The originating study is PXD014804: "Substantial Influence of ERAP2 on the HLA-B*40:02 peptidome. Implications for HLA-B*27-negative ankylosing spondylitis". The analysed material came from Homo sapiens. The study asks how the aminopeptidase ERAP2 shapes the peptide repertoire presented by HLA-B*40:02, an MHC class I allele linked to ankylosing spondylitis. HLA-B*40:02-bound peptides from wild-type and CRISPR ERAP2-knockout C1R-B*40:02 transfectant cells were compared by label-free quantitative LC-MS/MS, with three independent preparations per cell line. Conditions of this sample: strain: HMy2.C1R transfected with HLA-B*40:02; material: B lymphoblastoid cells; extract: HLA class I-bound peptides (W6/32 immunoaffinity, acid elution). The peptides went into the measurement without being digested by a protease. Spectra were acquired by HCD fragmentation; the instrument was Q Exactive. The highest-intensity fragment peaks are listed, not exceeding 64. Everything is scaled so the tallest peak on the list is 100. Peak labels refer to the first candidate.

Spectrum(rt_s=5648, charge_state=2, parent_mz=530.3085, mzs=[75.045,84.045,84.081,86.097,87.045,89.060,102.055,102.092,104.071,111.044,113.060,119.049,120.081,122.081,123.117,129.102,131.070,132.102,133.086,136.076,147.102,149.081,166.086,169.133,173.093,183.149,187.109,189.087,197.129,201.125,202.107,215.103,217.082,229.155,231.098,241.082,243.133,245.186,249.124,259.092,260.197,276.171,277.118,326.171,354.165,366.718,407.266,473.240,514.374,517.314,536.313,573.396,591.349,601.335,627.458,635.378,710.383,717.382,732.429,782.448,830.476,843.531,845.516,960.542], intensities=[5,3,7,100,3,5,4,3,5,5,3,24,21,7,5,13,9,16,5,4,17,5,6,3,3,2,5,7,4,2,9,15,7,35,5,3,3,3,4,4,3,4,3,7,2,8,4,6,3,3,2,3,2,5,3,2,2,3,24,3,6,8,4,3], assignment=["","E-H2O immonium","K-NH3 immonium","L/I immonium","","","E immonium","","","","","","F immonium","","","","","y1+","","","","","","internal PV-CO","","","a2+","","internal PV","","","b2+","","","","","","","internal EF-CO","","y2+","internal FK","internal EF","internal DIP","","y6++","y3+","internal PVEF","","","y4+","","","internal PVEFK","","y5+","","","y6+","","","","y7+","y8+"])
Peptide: VDIPVEFKL
Est. probability: 99%
Mods: none; Mass error: +1.2 ppm; Matched intensity: 51%; Bond coverage: 8 of 8; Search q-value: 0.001; Protein match: Endoplasmic reticulum transmembrane helix translocase (ATP13A1, Q9HD20); Organism: Homo sapiens; Observed mass: 1058.602 Da; Residues whose order the peaks leave open: none